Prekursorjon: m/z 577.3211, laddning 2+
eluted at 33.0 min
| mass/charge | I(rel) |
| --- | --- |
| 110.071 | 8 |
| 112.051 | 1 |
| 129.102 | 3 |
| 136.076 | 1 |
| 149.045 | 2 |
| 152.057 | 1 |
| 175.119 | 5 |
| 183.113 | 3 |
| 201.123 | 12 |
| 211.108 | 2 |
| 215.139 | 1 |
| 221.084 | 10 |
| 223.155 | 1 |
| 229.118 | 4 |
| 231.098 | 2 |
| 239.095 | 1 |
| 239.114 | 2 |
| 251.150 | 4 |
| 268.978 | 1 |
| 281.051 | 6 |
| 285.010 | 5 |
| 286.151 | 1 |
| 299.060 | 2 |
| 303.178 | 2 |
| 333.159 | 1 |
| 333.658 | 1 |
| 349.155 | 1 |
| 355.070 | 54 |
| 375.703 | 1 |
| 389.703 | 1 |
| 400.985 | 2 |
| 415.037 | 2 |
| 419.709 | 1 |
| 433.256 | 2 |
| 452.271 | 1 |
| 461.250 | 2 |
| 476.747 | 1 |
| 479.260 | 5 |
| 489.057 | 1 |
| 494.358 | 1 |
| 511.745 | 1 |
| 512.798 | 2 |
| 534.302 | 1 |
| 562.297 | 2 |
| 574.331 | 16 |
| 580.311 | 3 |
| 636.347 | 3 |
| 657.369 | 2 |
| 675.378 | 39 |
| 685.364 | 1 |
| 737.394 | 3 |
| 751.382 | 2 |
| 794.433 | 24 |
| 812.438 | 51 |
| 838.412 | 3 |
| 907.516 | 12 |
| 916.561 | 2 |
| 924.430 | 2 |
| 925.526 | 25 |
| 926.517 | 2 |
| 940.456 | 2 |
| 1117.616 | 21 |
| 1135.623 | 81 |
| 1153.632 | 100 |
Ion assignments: 110.071 (imm(H)), 175.119 (y1), 201.123 (a2), 211.108 (b2-H2O), 229.118 (b2), 286.151 (y2-NH3), 303.178 (y2), 461.250 (b4-H2O), 479.260 (b4), 512.798 (y9++), 562.297 (b5-H2O), 574.331 (y5), 580.311 (b5), 657.369 (y6-H2O), 675.378 (y6), 794.433 (y7-H2O), 812.438 (y7), 907.516 (y8-H2O), 925.526 (y8), 1153.632 (p)
Peptide call: EVIHTGTLQR, 0.99
Mods: none
Share of listed intensity explained: 57%
Bonds covered: 7 of 9
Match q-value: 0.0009
Measured neutral mass: 1152.628 Da
Order not fixed by the main ion series: G6-L8

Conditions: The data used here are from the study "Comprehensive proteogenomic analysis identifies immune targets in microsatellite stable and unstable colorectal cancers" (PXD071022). The sample is from Homo sapiens. The analysis was done without digesting the sample with a protease. The data come from Orbitrap Ascend.